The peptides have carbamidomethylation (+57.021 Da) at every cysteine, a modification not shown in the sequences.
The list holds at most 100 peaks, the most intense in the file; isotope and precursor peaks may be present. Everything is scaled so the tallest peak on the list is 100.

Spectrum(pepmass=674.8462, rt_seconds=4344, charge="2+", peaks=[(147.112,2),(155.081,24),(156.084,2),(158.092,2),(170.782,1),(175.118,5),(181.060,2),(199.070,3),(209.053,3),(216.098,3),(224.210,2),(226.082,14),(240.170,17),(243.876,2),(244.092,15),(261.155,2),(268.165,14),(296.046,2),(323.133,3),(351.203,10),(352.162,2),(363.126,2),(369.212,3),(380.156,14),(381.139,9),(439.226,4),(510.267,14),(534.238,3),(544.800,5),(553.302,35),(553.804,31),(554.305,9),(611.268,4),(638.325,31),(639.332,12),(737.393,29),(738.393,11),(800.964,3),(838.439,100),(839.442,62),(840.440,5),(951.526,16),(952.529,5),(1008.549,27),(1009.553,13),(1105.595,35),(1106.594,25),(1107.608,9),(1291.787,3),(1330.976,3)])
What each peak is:
* 155.08 = internal PG
* 156.08 = internal PG+i
* 158.09 = y1-NH3
* 175.12 = y1
* 216.10 = a2
* 226.08 = b2-H2O
* 244.09 = b2
* 268.17 = internal PGI
* 323.13 = b3-H2O
* 369.21 = internal PGIT
* 380.16 = b4-H2O
* 381.14 = b4-NH3
* 439.23 = y3
* 510.27 = y4
* 553.30 = y10(2+)
* 553.80 = y10(2+)+i
* 554.31 = y10(2+)+2i
* 638.33 = y5
* 639.33 = y5+i
* 737.39 = y6
* 738.39 = y6+i
* 838.44 = y7
* 839.44 = y7+i
* 840.44 = y7+2i
* 951.53 = y8
* 952.53 = y8+i
* 1008.55 = y9
* 1009.55 = y9+i
* 1105.60 = y10
* 1106.59 = y10+i
Proposed peptide: ENPGITVQATYR (very strong, 99%)
Molecular formula: C58H93N17O20 | Theoretical neutral mass: 1347.6783 Da | Precursor mass error: -0.3 ppm | Bonds covered: 9 of 11 | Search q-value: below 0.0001 | From protein: Maltose/maltodextrin transport permease-like protein (B9G79_12605, A0A1Z3NA65) | Protein's organism: Bdellovibrio bacteriovorus | Precursor neutral mass: 1347.678 Da

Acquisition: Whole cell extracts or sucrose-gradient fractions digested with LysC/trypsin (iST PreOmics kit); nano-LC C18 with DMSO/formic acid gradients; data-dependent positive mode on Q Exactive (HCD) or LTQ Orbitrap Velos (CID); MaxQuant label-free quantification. Proteins were digested with trypsin. The experiment used HCD for fragmentation.